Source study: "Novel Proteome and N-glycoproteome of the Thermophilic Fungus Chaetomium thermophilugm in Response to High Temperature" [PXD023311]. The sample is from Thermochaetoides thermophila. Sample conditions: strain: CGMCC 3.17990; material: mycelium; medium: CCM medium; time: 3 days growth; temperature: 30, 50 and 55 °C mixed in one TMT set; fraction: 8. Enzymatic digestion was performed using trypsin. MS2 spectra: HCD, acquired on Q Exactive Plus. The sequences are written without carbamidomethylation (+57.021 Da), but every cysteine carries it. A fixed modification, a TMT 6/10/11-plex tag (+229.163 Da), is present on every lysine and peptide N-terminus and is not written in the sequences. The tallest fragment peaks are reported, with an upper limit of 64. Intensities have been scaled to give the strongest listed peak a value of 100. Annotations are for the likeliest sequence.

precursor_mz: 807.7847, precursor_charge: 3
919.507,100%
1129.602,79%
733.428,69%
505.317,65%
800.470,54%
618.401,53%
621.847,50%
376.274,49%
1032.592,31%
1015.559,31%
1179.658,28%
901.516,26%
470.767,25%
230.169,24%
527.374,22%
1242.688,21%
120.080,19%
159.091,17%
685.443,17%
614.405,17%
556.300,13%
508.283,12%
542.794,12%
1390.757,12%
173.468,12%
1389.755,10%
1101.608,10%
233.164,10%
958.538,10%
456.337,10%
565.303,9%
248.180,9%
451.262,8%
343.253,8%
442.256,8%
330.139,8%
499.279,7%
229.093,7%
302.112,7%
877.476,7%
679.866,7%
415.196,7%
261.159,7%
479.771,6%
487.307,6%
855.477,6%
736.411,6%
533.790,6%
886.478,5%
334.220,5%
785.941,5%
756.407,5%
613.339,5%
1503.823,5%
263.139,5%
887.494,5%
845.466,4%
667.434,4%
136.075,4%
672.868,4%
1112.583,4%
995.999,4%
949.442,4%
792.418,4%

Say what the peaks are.
376.27 y1+, 505.32 y2+, 618.40 y3+, 733.43 y4+, 919.51 y5+, 1032.59 y6+, 1179.66 y7+, 343.25 b1+, 456.34 b2+, 527.37 b3+, 614.41 b4+, 685.44 b5+, 800.47 b6+, 901.52 b7+, 958.54 b8+, 1015.56 b9+, 1129.60 b10+, 1242.69 b11+, 1389.76 b12+, 487.31 y2-H2O+, 508.28 y6-NH3++, 667.43 b5-H2O+, 1112.58 b10-NH3+, 1101.61 a10+, 229.09 GGN internal, 233.16 IF-CO internal, 261.16 IF internal, 302.11 WD internal, 330.14 TGGN internal, 415.20 IWD internal, 120.08 immonium F, 159.09 immonium W, 230.17 cleaved tag, 1390.76 b12+ isotope

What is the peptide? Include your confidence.
1) ILASADTGGNIFIWDIEK (very high, 99%)

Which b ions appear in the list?
b1, b2, b3, b4, b5, b6, b7, b8, b9, b10, b11 and b12.